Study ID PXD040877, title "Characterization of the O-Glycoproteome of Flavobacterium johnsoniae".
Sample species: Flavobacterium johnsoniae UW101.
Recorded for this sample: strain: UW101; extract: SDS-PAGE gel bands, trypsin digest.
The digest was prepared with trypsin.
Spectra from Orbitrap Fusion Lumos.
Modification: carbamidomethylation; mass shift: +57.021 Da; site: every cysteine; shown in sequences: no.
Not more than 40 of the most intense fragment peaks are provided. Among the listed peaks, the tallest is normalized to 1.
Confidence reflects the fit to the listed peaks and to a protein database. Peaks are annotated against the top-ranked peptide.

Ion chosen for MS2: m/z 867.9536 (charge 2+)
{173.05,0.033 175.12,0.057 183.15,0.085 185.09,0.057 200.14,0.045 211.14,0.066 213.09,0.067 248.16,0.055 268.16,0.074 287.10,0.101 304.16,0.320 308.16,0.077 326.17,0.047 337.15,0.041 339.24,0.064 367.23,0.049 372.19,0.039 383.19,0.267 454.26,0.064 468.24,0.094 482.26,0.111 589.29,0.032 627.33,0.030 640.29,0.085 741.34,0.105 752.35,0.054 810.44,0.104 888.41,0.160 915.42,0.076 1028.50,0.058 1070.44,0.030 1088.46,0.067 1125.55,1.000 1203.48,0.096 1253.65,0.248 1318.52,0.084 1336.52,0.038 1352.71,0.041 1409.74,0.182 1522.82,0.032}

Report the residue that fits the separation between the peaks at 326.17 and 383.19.
Gap 57.02: glycine (G), residue mass 57.02.

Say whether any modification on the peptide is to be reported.
No.

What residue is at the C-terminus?
Arginine, R.

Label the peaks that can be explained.
175.12 -> y1; 304.16 -> y2; 589.29 -> y5; 752.35 -> y6; 915.42 -> y7; 1028.50 -> y8; 1125.55 -> y9; 1253.65 -> y10; 627.33 -> y10++; 1352.71 -> y11; 1409.74 -> y12; 1522.82 -> y13; 810.44 -> y14++; 213.09 -> b2; 326.17 -> b3; 383.19 -> b4; 482.26 -> b5; 308.16 -> b3-H2O; 185.09 -> a2; 454.26 -> a5; 183.15 -> internal PI-CO; 211.14 -> internal PI; 268.16 -> internal PIG; 339.24 -> internal KPL; 367.23 -> internal PIGV

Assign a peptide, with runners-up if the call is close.
DPIGVKPLYYGLDER, very strong, 99%

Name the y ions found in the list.
y1, y2, y5, y6, y7, y8, y9, y10, y11, y12, y13 and y14.